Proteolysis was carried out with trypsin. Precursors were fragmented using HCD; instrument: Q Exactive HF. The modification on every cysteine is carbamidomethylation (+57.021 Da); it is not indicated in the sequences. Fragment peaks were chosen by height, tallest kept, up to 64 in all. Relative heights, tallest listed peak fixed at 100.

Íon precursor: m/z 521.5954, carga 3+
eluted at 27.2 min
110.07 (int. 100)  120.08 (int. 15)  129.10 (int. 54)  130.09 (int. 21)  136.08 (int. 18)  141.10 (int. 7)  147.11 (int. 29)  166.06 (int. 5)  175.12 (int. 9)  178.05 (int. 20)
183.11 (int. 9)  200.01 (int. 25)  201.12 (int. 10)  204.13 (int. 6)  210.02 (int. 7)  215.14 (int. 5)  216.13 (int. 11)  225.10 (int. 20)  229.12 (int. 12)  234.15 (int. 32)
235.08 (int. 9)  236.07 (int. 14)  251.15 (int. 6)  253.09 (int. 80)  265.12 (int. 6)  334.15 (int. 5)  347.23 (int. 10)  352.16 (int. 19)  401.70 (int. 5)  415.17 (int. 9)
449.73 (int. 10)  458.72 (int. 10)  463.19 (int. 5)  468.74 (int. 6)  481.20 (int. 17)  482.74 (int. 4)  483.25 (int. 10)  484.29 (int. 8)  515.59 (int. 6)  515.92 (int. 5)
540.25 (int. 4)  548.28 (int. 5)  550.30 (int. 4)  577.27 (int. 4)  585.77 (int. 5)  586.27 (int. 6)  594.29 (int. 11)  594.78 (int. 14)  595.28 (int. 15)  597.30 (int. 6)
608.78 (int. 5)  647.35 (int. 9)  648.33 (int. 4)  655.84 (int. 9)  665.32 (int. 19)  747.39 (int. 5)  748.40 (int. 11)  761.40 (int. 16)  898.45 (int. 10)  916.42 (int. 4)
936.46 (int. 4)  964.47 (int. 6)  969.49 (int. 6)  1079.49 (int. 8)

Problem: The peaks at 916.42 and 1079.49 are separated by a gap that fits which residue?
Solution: They sit 163.07 apart, and that matches tyrosine (Y) (residue mass 163.06).

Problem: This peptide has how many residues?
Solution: It contains 13 residues.

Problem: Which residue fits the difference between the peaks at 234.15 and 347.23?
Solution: A residue mass of 113.08, that of leucine or isoleucine (L/I), matches the observed gap of 113.08.

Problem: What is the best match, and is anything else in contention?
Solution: DHVEIAHNYHLSK
Confidence: 99%
Other candidates: none

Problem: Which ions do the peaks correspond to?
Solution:
ion	m/z
immonium H	110.07
y1-H2O	129.10
y1-NH3	130.09
immonium Y	136.08
y1	147.11
internal LS-H2O	183.11
internal LS	201.12
y2-H2O	216.13
a2	225.10
internal VE	229.12
y2	234.15
b2-H2O	235.08
internal HL	251.15
b2	253.09
b3-H2O	334.15
y3	347.23
b3	352.16
b7++	401.70
internal HNY	415.17
y7++	449.73
b8++	458.72
b4-H2O	463.19
b4	481.20
y12+++	483.25
y4	484.29
precursor-H2O+++	515.59
precursor-NH3+++	515.92
b9++	540.25
b5	594.29
y10-H2O++	597.30
b10++	608.78
y5	647.35
y11++	655.84
b6	665.32
y6	761.40
y7	898.45
b8	916.42
y8	969.49
b9	1079.49